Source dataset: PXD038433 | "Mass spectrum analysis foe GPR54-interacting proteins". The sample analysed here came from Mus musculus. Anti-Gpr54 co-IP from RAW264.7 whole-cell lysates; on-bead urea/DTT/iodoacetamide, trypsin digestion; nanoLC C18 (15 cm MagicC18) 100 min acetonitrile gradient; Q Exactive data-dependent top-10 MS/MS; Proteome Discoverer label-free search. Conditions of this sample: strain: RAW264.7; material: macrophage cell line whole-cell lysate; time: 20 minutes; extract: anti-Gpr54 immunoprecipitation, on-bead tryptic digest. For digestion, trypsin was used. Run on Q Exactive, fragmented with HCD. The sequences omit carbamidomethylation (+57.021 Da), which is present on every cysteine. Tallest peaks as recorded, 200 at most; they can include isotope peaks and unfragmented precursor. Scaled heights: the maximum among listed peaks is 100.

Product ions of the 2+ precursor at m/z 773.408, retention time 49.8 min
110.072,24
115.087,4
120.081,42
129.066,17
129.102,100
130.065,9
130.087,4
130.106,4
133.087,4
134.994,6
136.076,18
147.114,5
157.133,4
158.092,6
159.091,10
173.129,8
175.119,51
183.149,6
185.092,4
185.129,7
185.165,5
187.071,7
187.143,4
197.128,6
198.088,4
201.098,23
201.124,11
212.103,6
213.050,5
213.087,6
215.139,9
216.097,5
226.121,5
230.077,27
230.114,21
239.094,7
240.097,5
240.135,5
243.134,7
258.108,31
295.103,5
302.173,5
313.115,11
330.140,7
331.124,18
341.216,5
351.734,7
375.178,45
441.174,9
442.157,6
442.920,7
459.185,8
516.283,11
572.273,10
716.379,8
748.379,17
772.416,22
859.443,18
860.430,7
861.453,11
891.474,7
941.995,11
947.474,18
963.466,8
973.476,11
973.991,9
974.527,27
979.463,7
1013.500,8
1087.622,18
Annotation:
ion	m/z
y_1 +R	175.12
y_5	748.38
y_6 +I	861.45
y_7 +L	974.53
y_8 +L	1087.62
b_2 +DN	230.08
b_3 +T	331.12
b_4 +Q	459.19
b_5 +L	572.27
y_1-NH3	158.09
y_2-H2O	375.18
b_2-NH3	213.05
b_3-H2O	313.12
b_4-H2O	441.17
b_4-NH3	442.16
internal-LIN	341.22
immonium W	159.09
Peptide call: DNTQLLINQLW(diox)R
How sure: 0.85
Formula: C67H108N20O22
Calculated monoisotopic mass: 1544.7947 Da
Residues whose order the peaks leave open: D1-N2, N8-W11